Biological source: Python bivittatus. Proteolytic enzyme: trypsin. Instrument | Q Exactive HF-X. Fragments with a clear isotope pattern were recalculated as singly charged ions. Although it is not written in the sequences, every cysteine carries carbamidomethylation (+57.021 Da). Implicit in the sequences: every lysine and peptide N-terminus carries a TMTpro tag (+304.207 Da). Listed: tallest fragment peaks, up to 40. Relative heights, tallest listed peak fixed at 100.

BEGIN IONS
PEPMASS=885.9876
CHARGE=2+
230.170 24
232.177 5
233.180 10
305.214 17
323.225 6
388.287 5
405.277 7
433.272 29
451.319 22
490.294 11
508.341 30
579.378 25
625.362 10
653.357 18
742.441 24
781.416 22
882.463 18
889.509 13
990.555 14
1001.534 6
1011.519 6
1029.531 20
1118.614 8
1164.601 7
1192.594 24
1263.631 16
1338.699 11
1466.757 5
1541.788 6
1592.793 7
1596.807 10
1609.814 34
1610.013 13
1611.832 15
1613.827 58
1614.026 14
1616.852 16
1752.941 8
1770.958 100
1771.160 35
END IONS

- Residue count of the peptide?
  A total of 10 residues.

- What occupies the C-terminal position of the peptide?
  Lysine, i.e. K.

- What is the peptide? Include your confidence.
  #1 QGYQTFYAGK 0.99

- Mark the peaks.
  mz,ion
305.214,tag ion
405.277,a1
433.272,b1
451.319,y1
490.294,b2
508.341,y2
579.378,y3
625.362,a3
653.357,b3
742.441,y4
781.416,b4
882.463,b5
889.509,y5
990.555,y6
1001.534,a6
1011.519,b6-H2O
1029.531,b6
1118.614,y7
1164.601,a7
1192.594,b7
1263.631,b8
1338.699,y9
1770.958,parent

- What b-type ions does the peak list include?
  b1, b2, b3, b4, b5, b6, b7 and b8.

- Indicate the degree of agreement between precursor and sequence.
  The m/z calculates to 885.9872, so the error is +0.5 ppm.

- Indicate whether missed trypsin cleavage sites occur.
  No missed cleavages.